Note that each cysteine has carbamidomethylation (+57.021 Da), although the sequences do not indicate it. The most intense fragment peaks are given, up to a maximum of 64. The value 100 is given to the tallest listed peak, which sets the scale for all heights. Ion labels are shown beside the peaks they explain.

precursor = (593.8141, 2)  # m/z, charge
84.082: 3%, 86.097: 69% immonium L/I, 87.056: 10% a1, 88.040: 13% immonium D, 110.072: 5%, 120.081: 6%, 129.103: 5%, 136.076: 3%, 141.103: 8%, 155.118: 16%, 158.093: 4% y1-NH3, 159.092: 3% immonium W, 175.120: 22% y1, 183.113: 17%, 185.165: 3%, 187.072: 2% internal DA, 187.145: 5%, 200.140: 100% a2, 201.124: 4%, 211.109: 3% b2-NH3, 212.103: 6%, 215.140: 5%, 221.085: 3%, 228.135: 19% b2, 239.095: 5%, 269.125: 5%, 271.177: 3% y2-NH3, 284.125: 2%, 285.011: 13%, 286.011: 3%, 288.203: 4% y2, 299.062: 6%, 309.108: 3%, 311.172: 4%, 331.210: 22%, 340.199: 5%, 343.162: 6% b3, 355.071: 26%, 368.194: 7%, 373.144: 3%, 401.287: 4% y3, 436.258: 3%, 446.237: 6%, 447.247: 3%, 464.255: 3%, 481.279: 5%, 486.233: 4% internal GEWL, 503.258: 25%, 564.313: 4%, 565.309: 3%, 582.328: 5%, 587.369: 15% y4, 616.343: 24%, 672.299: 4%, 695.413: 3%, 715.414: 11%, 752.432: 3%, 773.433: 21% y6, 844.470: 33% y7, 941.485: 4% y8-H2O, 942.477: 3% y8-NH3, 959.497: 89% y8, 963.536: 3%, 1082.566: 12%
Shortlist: {"NIDAGEWLIR": "99%"}
Error: -0.5 ppm; Explained intensity: 58%; Cleavages seen: 7 of 9; Source protein: Aminoglycoside phosphotransferase domain-containing protein (FUG_LOCUS465473, A0A4U9EZH2); Species: Gibberella zeae
Looks chimeric with: IGPNVTIGPNVVIGDGVR (3+, m/z 593.00): y3 331.210, y4 446.237, b5 481.279, y5 503.258, b6 582.328, y6 616.343, b7 695.413, y7 715.414, b8 752.432

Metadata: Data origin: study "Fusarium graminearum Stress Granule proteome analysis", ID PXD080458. The sample originates from Fusarium graminearum. The sample: extract: stress granule-enriched fraction. The protease used was trypsin. The peptides were measured on Q Exactive.